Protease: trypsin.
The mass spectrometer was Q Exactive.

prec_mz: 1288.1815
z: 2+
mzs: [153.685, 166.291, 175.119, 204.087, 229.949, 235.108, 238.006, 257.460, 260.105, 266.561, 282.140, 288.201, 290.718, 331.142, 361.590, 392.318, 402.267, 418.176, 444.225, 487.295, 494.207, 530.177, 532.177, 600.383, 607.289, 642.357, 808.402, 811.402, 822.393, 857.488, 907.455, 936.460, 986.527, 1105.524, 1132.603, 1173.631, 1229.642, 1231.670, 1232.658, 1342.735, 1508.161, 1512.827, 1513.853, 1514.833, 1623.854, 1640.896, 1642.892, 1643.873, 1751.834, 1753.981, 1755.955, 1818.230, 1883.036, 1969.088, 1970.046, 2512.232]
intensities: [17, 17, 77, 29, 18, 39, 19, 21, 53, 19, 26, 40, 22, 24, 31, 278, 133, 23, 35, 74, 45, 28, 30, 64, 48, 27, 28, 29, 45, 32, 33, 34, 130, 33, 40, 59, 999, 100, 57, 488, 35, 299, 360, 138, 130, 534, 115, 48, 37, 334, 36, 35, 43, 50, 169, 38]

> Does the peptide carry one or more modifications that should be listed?
No.

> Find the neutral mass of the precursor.
2574.348 Da, the result of (m/z minus 1.00728) times 2.

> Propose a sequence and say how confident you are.
YCVQLSQIQGLIGSVEEQLAQLR (99%)

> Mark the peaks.
- 175.119: y1
- 288.201: y2
- 331.142: internal CVQ
- 444.225: internal CVQL
- 487.295: y4
- 494.207: b4
- 600.383: y5
- 607.289: b5
- 822.393: b7
- 857.488: y7
- 986.527: y8
- 1229.642: y11
- 1342.735: y12
- 1512.827: y14
- 1623.854: y15-NH3
- 1640.896: y15
- 1753.981: y16
- 1969.088: y18

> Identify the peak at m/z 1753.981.
The signal at m/z 1753.981 is annotated y16: the last 16 residues (IQGLIGSVEEQLAQLR), charge 1+.

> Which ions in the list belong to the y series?
y1, y2, y4, y5, y7, y8, y11, y12, y14, y15, y16 and y18.